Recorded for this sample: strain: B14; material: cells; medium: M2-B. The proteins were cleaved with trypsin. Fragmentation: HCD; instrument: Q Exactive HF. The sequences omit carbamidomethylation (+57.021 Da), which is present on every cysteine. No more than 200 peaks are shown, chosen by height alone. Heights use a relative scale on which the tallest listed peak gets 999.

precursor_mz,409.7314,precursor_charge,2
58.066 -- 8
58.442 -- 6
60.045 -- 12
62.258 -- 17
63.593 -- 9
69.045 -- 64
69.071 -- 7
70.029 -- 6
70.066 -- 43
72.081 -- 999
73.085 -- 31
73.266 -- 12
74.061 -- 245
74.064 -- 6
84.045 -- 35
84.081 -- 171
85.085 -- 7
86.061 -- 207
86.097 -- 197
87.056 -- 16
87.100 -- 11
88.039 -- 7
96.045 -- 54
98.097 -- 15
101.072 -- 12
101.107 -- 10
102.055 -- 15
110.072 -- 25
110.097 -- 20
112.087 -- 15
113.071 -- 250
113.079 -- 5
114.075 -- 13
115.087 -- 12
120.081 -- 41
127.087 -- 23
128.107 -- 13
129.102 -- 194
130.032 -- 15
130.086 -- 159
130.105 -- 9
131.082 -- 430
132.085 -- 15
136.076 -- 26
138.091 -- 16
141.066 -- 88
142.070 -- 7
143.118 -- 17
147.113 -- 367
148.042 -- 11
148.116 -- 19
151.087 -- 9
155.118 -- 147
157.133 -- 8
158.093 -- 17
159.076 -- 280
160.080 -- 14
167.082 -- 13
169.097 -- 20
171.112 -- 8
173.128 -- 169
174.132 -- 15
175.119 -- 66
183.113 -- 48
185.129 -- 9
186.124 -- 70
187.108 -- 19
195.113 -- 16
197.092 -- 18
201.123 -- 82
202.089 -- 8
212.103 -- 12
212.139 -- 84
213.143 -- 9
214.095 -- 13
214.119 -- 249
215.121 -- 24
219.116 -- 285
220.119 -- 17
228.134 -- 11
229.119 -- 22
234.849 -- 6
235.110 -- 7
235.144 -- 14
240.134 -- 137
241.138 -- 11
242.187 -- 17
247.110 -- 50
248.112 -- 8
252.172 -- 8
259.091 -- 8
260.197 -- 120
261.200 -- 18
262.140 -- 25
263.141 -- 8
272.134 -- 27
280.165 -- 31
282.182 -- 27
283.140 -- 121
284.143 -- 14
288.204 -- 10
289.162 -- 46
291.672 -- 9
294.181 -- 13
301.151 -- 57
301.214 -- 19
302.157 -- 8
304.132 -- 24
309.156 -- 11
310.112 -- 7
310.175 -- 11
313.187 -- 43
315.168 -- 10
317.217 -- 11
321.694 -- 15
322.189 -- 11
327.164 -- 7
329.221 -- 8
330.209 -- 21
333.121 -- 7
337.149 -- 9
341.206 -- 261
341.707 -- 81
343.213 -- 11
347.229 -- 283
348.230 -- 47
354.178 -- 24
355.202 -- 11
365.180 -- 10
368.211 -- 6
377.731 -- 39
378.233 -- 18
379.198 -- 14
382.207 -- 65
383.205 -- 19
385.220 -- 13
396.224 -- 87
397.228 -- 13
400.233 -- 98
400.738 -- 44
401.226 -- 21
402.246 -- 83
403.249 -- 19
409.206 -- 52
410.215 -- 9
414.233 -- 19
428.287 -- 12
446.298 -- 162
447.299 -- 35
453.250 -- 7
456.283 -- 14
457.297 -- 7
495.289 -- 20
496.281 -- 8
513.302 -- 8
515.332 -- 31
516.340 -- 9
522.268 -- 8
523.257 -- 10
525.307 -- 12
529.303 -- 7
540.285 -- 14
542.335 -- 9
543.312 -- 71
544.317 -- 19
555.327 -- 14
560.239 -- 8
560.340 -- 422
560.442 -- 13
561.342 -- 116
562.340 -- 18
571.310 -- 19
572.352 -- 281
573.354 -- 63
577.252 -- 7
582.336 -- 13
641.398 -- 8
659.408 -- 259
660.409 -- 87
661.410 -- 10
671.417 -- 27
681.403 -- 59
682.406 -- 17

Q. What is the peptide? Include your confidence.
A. M(+15.99)VGIINR
Match confidence: very strong

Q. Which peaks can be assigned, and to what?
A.
  72.081 immonium V
  73.085 immonium V iso1
  86.097 immonium L/I
  87.056 immonium N
  87.100 immonium L/I iso1
  112.087 immonium R-NH3
  158.093 y1-NH3
  175.119 y1
  183.113 b2-CH4SO
  219.116 a2
  220.119 a2 iso1
  240.134 b3-CH4SO
  241.138 b3-CH4SO iso1
  247.110 b2
  248.112 b2 iso1
  272.134 y2-NH3
  289.162 y2
  304.132 b3
  377.731 precursor-CH4SO^2
  378.233 precursor-CH4SO^2 iso1
  385.220 y3-NH3
  402.246 y3
  403.249 y3 iso1
  515.332 y4
  555.327 y5-NH3
  572.352 y5
  573.354 y5 iso1
  671.417 y6
Likely also present: GTVNVSIK [z=2] - y1 147.113, b2 159.076, y2 260.197, y3 347.229, y4 446.298, y5 560.340, y6 659.408